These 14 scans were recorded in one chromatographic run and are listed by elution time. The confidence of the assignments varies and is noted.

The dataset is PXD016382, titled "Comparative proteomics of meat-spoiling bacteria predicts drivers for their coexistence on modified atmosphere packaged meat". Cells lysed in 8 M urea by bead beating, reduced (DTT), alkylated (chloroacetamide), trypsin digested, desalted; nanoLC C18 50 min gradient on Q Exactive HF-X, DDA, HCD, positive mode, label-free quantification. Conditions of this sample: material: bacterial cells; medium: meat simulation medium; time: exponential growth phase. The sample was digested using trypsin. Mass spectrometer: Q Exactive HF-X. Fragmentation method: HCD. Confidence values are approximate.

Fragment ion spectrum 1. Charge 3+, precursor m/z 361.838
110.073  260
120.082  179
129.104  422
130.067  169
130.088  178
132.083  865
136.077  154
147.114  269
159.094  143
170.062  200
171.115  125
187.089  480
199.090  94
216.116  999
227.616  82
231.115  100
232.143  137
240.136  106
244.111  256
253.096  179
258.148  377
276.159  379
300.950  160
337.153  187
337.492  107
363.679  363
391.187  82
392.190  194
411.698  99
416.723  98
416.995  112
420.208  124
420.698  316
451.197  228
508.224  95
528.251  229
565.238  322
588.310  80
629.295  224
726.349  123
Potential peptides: unassigned

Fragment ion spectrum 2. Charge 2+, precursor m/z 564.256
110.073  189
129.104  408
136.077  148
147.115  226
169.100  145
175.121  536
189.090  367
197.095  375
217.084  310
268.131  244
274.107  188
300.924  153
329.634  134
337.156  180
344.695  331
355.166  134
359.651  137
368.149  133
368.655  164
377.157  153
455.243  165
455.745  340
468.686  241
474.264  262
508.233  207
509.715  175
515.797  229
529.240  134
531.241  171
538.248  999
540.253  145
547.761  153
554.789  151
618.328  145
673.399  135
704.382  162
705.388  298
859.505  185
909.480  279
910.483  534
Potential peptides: unassigned

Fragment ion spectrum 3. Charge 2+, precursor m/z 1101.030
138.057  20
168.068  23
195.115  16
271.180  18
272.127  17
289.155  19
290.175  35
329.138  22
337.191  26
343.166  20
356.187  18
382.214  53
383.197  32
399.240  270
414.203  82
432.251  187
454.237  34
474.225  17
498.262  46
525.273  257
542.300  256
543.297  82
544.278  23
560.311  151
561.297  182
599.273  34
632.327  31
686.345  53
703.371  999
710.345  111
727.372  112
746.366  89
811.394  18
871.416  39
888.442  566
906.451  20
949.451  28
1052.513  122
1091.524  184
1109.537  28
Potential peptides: unknown

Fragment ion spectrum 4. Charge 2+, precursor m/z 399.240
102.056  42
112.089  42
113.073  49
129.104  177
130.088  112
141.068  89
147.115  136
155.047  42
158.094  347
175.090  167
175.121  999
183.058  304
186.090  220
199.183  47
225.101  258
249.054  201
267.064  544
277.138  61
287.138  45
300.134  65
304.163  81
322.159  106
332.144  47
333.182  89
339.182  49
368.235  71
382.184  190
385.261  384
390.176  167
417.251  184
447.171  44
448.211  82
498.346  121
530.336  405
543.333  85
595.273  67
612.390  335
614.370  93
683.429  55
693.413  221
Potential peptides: unknown

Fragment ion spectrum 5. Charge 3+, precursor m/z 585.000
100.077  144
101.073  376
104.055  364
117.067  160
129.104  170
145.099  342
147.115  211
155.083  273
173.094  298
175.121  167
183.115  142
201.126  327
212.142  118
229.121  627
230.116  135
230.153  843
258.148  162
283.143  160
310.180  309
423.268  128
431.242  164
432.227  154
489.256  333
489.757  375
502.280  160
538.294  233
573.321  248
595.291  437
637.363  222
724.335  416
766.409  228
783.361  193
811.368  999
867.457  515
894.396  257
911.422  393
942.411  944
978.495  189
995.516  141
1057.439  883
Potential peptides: no peptide assigned

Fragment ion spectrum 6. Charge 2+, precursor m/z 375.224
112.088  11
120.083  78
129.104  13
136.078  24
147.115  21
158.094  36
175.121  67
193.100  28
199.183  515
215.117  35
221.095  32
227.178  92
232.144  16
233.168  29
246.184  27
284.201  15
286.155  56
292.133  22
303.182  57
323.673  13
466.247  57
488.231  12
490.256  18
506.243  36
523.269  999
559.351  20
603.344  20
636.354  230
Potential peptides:
* LLGYAGR (confidence 98%)
Modified residues: none
Bond coverage: 6 of 6
Fragment annotation:
R-NH3 immonium: 112.088
Y immonium: 136.078
y1-NH3: 158.094
y1: 175.121
int GY-CO: 193.100
a2: 199.183
y2-NH3: 215.117
int GY: 221.095
b2: 227.178
y2: 232.144
b3: 284.201
y3-NH3: 286.155
int GYA: 292.133
y3: 303.182
y4: 466.247
y5-NH3: 506.243
y5: 523.269
y6: 636.354

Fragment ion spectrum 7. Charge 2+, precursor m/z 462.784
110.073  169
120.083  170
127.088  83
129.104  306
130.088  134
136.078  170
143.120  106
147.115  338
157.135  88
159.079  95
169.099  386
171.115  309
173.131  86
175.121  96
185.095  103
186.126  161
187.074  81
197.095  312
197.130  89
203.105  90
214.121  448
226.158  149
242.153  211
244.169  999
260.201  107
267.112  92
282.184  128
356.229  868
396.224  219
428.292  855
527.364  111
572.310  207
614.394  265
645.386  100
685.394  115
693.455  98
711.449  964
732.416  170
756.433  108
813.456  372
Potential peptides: not identified

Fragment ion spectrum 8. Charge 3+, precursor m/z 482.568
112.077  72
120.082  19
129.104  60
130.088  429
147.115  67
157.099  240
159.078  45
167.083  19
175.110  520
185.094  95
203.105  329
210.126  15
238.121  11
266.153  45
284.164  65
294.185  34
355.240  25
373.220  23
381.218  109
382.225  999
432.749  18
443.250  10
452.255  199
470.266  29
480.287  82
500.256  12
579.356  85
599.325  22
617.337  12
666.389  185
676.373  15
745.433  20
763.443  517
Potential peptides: not identified

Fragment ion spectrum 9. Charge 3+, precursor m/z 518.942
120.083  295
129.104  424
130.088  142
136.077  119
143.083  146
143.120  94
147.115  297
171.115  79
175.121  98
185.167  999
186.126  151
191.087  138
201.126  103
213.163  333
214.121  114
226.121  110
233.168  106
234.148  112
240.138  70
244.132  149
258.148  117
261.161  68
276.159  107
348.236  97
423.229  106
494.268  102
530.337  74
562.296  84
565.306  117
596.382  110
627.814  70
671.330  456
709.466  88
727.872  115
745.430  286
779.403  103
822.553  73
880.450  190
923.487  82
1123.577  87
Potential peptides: unidentified

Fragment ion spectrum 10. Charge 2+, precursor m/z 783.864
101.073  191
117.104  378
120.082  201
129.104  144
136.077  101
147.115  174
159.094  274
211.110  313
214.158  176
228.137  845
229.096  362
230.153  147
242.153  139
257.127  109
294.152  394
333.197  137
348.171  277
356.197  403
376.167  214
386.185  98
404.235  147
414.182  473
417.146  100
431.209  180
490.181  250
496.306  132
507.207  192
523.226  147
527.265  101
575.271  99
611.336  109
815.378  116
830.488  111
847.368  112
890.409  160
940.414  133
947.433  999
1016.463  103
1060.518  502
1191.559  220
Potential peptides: unknown

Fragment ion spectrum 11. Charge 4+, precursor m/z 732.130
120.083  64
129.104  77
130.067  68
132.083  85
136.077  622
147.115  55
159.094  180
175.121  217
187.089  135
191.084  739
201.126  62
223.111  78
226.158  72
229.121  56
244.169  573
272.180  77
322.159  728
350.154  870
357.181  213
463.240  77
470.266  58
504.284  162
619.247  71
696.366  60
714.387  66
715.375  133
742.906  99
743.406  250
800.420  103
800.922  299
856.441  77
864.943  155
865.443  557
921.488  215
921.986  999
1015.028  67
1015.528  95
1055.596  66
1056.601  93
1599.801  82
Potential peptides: no reliable match

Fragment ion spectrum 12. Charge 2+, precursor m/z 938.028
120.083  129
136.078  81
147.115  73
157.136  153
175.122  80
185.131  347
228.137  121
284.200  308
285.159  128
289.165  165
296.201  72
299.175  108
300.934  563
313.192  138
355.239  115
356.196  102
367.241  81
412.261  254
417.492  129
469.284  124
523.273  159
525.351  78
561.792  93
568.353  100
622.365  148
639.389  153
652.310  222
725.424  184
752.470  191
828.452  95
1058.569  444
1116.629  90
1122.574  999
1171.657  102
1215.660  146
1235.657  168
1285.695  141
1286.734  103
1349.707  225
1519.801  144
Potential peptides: no confident match

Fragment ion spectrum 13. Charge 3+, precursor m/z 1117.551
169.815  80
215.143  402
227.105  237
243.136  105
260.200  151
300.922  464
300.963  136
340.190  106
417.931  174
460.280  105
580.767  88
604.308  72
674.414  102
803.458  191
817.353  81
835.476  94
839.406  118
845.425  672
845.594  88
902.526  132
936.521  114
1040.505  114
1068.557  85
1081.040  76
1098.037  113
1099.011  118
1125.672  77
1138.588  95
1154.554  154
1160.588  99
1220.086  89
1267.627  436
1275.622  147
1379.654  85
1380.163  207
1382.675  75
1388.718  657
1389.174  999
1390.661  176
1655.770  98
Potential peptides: not identified

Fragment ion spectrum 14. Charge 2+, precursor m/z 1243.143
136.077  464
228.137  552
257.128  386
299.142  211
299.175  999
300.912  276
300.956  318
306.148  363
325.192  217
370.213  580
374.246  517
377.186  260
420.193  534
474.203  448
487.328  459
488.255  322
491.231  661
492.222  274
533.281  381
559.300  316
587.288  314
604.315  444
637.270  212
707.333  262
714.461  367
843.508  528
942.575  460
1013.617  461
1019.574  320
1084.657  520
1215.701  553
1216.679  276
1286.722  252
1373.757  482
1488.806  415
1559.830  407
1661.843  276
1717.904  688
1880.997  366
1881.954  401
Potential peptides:
* INAAYAYGTADSAMAAVENLLNIK as its M+1 isotope (confidence 90%)
Modified residues: none
Bond coverage: 18 of 23
Fragment annotation:
Y immonium: 136.077
b2: 228.137
int NAA: 257.128
b3: 299.175
int AAY: 306.148
b4: 370.213
y3: 374.246
int AAYA: 377.186
int NAAY: 420.193
y4: 487.328
b5: 533.281
b6-NH3: 587.288
b6: 604.315
y6: 714.461
y7: 843.508
y8: 942.575
y9: 1013.617
y10: 1084.657
y11: 1215.701
y12: 1286.722
y13: 1373.757
y14: 1488.806
y15: 1559.830
y17: 1717.904
y18: 1880.997